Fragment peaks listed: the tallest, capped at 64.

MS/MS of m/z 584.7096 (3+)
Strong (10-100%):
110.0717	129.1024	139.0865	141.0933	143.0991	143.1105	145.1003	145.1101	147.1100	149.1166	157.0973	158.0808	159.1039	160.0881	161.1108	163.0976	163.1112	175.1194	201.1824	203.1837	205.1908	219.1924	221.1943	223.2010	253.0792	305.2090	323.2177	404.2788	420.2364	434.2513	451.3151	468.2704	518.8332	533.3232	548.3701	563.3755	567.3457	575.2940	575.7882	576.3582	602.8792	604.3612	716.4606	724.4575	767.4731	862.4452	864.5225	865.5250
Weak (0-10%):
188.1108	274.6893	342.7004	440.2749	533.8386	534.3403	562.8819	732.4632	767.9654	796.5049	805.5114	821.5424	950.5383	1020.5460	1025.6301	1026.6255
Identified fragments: y1 = 451.3151 | y2 = 548.3701 | y2²⁺ = 274.6893 | y4 = 716.4606 | b1 = 404.2788 | b2 = 533.3232 | b3 = 604.3612 | b4²⁺ = 518.8332 | b6²⁺ = 602.8792
Candidate sequences:
- (itraq8)-VEAK(itraq8)PAPK(itraq8) (0.99)
Modified residues: an iTRAQ 8-plex tag on the N-terminus, an iTRAQ 8-plex tag on K4 and an iTRAQ 8-plex tag on K8
Intensity explained: 16%
Bonds covered: 6 of 7
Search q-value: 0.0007
Precursor neutral mass: 1751.107 Da

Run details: Organism(s): Penaeus vannamei. The sample: material: hepatopancreas; treatment: white spot syndrome virus infection; time: 12 h post infection. Proteolytic enzyme: trypsin. The peptides were measured on Q Exactive HF.